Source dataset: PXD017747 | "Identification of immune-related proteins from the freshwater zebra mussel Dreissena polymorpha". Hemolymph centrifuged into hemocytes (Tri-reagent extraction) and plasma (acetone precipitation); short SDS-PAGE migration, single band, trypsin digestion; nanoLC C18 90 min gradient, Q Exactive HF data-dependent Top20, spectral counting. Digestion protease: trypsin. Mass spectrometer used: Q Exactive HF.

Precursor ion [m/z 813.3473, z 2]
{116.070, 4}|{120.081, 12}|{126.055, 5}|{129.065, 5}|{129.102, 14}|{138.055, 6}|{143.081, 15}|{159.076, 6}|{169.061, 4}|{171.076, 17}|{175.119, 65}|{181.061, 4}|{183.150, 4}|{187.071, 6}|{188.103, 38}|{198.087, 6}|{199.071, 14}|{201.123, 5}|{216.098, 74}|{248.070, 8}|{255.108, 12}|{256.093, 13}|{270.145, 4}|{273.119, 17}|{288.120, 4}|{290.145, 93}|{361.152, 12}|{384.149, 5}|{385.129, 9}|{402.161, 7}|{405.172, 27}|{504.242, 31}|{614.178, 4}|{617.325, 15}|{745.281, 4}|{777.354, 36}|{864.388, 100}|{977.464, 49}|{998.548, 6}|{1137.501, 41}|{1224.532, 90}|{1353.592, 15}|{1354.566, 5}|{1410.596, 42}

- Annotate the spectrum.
  TG internal 159.076; GE-H2O internal 169.061; y1 175.119; GE internal 187.071; a2 188.103; b2-H2O 198.087; b2-NH3 199.071; LS internal 201.123; b2 216.098; SC[+57.0215] internal 248.070; b3-H2O 255.108; b3-NH3 256.093; b3 273.119; TGE internal 288.120; y2 290.145; SC[+57.0215]L internal 361.152; b4-H2O 384.149; b4 402.161; y3 405.172; y4 504.242; y5 617.325; b7-NH3 745.281; y6 777.354; y7 864.388; y8 977.464; y9 1137.501; y10 1224.532; y12 1410.596

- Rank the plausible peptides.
  NTGESC[+57.0215]LSC[+57.0215]IVDDR [secure]

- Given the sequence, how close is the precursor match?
  Error -1.3 ppm vs. calculated m/z 813.3483.

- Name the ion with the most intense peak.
  m/z 864.388 corresponds to y7, i.e. the last 7 residues (SCIVDDR), charge 1+.

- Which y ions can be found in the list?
  y1, y2, y3, y4, y5, y6, y7, y8, y9, y10 and y12.